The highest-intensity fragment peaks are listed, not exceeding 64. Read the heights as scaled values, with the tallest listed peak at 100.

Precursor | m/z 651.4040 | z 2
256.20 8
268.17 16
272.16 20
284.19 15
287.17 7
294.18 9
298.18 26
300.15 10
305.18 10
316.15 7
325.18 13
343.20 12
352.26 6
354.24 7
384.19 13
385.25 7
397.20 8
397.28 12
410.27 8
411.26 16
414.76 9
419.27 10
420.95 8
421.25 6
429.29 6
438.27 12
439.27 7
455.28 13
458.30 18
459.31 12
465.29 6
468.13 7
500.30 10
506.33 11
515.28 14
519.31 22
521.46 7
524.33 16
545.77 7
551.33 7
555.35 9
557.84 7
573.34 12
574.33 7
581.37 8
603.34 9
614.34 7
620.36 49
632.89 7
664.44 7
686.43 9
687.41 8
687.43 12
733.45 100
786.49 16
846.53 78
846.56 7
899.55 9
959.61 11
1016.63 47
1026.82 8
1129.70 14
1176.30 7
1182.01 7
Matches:
* ATIGILITTIASK: very strong, 99%
PTMs: none | Chemical formula: C59H108N14O18 | Share of listed intensity explained: 50% | Backbone bonds with an ion: 8 of 12 | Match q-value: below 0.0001 | Species: Homo sapiens
Labelled peaks: 268.17 = b3-H2O; 272.16 = internal TIG; 287.17 = y3-H2O; 305.18 = y3; 325.18 = b4-H2O; 343.20 = b4; 397.28 = internal IGIL; 414.76 = y8-H2O^2; 438.27 = b5-H2O; 519.31 = y5; 603.34 = y6-NH3; 620.36 = y6; 664.44 = b7-H2O; 733.45 = y7; 846.53 = y8; 959.61 = y9; 1016.63 = y10; 1129.70 = y11

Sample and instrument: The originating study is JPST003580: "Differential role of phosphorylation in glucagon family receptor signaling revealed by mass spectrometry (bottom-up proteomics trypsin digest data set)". Sampled organism(s): Homo sapiens. Conditions of this sample: strain: FreeStyle 293-F; material: cells; treatment: glucagon (1-29); dose: 1 µM; time: 10 min. The proteins had been digested by trypsin.